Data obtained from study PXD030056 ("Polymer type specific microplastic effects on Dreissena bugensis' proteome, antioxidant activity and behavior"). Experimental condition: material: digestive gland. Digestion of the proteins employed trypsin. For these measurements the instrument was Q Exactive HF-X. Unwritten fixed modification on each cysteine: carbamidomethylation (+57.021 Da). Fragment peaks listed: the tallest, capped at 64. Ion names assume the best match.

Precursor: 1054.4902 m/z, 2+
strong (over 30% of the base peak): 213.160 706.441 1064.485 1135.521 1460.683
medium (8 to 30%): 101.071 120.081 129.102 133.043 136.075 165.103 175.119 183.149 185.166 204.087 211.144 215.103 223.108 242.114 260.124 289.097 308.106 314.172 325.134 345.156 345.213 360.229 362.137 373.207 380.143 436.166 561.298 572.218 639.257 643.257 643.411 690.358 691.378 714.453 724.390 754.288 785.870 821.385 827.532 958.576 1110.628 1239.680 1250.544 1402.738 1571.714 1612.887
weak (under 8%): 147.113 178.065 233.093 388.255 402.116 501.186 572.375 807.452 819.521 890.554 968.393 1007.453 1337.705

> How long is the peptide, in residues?
18 residues in total.

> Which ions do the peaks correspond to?
175.12 → y1
561.30 → y5
821.39 → y7
1007.45 → y8
1064.49 → y9
1135.52 → y10
1250.54 → y11
1460.68 → y13
213.16 → b2
360.23 → b3
1571.71 → y14-NH3
785.87 → y14-H2O^2
185.17 → a2
436.17 → int FCQ
101.07 → imm. Q
120.08 → imm. F
133.04 → imm. C(cam)

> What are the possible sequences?
IVFCQPIDAGWMEGTVER 90%

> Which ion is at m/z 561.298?
The ion y5 gives the peak at m/z 561.298; it corresponds to the last 5 residues (GTVER), charge 1+.